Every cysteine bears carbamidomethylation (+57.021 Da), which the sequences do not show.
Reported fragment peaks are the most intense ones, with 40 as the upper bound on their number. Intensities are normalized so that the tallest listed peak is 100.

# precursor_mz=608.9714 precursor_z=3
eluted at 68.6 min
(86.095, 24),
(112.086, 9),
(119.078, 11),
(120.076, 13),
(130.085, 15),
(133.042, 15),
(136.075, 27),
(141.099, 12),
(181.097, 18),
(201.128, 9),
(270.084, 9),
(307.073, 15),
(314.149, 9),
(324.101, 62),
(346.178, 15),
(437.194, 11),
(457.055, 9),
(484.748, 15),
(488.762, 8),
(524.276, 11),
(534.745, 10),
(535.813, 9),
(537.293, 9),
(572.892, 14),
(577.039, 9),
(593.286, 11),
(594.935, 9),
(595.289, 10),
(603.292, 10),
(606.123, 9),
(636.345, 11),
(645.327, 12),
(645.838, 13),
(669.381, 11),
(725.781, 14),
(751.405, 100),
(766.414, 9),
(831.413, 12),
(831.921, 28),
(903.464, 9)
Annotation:
766.414 → y6
903.464 → y7
537.293 → y9 2+
645.327 → y11 2+
751.405 → y13 2+
831.413 → y14 2+
324.101 → b2
437.194 → b3
603.292 → precursor-NH3 3+
86.095 → imm. L/I
112.086 → imm. R-NH3
133.042 → imm. C(cam)
136.075 → imm. Y
Rank 1: YCLVESVAHYSEIVR
Assignment confidence: 0.99
Modified residues: only the fixed ones
Molecular formula: C81H125N21O25S
Theoretical neutral mass: 1823.8876 Da
Error: +2.6 ppm
Explained intensity: 49%
Cleavages seen: 7 of 14
Measured neutral mass: 1823.892 Da
Order not shown by the fragments: E5-S6, V7-A8, Y10-R15

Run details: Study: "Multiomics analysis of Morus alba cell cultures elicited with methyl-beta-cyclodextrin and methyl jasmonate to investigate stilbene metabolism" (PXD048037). Species sampled: Morus alba. The sample: material: suspension culture cells; extract: total protein, phenol extraction, tryptic digest; time: 48 h. The proteins had been digested by trypsin. The peptide ions were fragmented by CID; the mass spectrometer was 6550 iFunnel Q-TOF LC/MS.